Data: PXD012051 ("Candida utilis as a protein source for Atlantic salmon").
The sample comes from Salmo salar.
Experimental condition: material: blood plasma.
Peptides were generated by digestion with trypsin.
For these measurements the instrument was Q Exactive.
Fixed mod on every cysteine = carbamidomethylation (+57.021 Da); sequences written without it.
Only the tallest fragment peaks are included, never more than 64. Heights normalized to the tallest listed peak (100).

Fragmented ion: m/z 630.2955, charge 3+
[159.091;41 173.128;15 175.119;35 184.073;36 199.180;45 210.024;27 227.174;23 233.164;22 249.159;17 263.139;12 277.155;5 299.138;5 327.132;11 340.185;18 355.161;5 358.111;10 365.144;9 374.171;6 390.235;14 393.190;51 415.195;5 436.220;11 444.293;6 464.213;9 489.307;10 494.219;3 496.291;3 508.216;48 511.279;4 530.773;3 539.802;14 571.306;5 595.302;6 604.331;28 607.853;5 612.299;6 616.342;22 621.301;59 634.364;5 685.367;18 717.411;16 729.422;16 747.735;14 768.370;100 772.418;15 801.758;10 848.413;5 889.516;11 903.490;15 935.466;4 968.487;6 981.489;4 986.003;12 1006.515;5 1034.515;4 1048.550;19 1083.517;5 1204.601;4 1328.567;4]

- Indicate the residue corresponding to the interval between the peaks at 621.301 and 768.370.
  The observed gap, 147.069, agrees with the residue mass of phenylalanine (F), 147.068.

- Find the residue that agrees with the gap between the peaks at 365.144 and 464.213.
  Here the gap is 99.069, a match for valine (V) with its residue mass of 99.068.

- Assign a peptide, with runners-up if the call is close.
  YSNVADGVDSIFIDSMR
Reliability: secure

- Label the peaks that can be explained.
  * 175.119 = y1
* 365.144 = b3
* 393.190 = y3
* 436.220 = a4
* 464.213 = b4
* 508.216 = y4
* 621.301 = y5
* 768.370 = y6
* 968.487 = y8
* 1083.517 = y9

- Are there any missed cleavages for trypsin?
  Zero missed sites.

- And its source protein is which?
  Clusterin (CLUS, C0H9Y2), residues 178 to 194.

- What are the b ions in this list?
  b3 and b4.

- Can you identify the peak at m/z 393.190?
  The ion observed at m/z 393.190 is y3. It represents the last 3 residues (SMR), charge 1+.